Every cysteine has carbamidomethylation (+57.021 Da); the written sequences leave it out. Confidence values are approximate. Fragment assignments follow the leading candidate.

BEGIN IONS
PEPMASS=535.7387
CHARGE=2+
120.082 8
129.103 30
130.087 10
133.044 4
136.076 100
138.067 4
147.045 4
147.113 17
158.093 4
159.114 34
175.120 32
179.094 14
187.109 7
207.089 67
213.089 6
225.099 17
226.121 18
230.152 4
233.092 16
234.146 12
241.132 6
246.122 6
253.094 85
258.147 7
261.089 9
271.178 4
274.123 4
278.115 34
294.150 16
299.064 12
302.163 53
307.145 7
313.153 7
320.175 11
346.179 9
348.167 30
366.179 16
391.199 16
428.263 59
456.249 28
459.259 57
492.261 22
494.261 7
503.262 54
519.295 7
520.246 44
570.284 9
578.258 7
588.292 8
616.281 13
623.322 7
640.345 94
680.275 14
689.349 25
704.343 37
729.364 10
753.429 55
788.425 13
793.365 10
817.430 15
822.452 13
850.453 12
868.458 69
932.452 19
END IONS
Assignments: 147.11 is y1+ +K, 294.15 is y2+ +M[Oxidation], 520.25 is y4+ +PE, 680.28 is y5+ +C, 793.37 is y6+ +L, 278.12 is b2+ +YN, 391.20 is b3+ +L, 129.10 is y1-H2O+, 130.09 is y1-NH3+, 230.15 is y2-CH4SO+, 456.25 is y4-CH4SO+, 616.28 is y5-CH4SO+, 729.36 is y6-CH4SO+, 261.09 is b2-NH3+, 133.04 is C(cam) immonium, 136.08 is Y immonium
Putative peptide: YNLCPEM[Oxidation]K - firm, 99%
Molecular formula: C45H71N11O15S2
Theoretical neutral mass: 1069.4573 Da
Cleavages seen: 5 of 7
Protein match: Sorbitol dehydrogenase (SDH, Q9FJ95)
Protein positions: 120-127
Observed mass: 1069.463 Da
Residues the ladder does not order: Y1-N2, P5-E6

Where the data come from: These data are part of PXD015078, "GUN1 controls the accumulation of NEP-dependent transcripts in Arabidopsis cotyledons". The biological material was derived from Arabidopsis thaliana. Sample conditions: strain: Col-0; genotype: wild type; material: seedlings (cotyledons); treatment: lincomycin; time: 6 days after sowing; extract: soluble protein fraction. Enzyme used for proteolysis: trypsin. Spectrometer: Q Exactive.